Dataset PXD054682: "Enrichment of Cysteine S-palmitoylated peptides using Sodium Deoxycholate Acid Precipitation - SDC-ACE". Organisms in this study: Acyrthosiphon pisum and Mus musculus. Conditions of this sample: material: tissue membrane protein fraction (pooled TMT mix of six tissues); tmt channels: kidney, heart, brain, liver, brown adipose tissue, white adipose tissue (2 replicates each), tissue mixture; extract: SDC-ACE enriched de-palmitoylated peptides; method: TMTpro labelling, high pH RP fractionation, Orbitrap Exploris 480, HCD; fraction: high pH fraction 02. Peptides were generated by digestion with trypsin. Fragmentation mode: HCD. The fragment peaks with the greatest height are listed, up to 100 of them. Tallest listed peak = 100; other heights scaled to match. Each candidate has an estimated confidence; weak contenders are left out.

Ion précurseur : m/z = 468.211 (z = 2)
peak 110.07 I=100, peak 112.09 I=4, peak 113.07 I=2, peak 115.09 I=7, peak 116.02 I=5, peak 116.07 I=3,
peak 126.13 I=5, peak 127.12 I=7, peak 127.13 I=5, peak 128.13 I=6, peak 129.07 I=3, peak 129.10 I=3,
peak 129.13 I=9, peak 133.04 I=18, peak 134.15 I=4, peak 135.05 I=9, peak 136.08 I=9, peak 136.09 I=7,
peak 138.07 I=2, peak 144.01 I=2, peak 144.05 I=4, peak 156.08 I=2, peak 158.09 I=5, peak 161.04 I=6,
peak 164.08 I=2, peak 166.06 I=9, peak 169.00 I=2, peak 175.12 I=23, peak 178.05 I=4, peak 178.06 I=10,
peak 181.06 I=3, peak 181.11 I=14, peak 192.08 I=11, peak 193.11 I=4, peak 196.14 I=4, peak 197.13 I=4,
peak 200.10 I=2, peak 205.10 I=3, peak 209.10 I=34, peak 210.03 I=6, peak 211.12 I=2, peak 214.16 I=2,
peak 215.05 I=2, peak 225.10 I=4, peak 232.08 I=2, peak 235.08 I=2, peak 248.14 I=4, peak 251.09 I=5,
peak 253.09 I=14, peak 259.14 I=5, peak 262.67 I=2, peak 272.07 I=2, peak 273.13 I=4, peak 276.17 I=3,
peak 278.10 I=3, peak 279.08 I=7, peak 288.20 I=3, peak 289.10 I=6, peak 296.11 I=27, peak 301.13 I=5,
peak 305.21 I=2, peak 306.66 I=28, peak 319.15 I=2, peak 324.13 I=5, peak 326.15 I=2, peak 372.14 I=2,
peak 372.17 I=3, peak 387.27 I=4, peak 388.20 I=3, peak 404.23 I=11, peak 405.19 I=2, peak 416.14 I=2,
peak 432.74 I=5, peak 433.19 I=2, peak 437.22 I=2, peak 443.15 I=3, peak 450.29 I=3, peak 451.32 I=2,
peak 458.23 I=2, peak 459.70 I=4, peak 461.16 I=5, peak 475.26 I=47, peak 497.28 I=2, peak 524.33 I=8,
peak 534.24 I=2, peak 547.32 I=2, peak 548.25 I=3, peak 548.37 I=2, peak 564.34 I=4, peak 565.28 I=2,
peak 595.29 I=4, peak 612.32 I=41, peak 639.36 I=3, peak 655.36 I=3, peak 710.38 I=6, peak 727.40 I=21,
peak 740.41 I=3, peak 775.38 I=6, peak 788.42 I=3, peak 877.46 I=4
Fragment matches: y1 +R (175.12) | y2 +T (276.17) | y3 +Q (404.23) | y4 +A (475.26) | y5 +H (612.32) | y5++ (306.66) | y6 +Y (775.38) | y6++ (388.20) | b3 +C[Carbamidomethyl]YH (461.16) | y1-NH3 (158.09) | y2-NH3 (259.14) | y4-NH3 (458.23) | y5-NH3 (595.29) | b3-H2O (443.15) | a1 (133.04) | a2 (296.11) | prec-NH3++ (459.70) | internal-HA-CO (181.11) | internal-AQ (200.10) | internal-HA (209.10) | internal-YH-CO (273.13) | internal-YH (301.13) | internal-YHA (372.17) | imm H (110.07) | imm R-NH3 (112.09) | imm Y (136.08)
Match: C[Carbamidomethyl]YHAQTR [0.99]
Modified residues: carbamidomethylation on C1
Chemical formula: C38H58N14O12S
Calculated mass: 934.4079 Da
Share of listed intensity explained: 57%
Backbone bonds with an ion: 6 of 6
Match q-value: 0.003
From protein: E3 ubiquitin-protein ligase HUWE1 (Huwe1, Q7TMY8)
Residues whose order the peaks leave open: none